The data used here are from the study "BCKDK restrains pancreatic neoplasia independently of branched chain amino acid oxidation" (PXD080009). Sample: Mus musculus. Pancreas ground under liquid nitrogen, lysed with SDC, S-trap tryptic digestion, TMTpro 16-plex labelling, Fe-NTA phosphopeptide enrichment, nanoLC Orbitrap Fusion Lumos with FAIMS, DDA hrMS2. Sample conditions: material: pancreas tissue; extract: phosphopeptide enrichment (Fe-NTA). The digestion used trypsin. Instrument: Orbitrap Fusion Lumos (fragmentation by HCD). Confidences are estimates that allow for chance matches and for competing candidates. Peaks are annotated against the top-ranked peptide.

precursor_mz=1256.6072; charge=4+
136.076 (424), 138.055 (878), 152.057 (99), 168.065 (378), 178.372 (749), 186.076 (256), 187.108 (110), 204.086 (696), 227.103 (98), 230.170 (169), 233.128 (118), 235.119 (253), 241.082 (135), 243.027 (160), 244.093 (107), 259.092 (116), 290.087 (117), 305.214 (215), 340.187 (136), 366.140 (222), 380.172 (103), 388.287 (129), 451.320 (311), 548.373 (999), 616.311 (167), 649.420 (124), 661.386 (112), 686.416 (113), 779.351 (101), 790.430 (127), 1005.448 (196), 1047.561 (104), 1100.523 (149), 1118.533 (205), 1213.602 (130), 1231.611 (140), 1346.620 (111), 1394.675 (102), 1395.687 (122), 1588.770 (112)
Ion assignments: 451.320 (y1) | 548.373 (y2) | 649.420 (y3) | 235.119 (b2) | 779.351 (b6) | 1005.448 (b8) | 1118.533 (b9) | 1231.611 (b10) | 616.311 (b10++) | 1394.675 (b11) | 380.172 (b3-H2O) | 1100.523 (b9-H2O) | 1213.602 (b10-H2O) | 340.187 (internal PEL) | 136.076 (Imm-Y) | 305.214 (tag ion) | 1395.687 (b11 iso1)
Peptide candidates: {"HPYFYAPELLYYAEQYNEILTQC(+57.02)C(+57.02)AEADK(+304.21)ESC(+57.02)LTPK(+304.21)": "90%"}
Modifications: carbamidomethylation on C23, carbamidomethylation on C24, a TMTpro tag on K29, carbamidomethylation on C32 and a TMTpro tag on K36 | Molecular formula: C214[13C]14H338N48[15N]4O69S3 | Explained intensity: 43% | From protein: Albumin (Alb, P07724) | Measured neutral mass: 5022.400 Da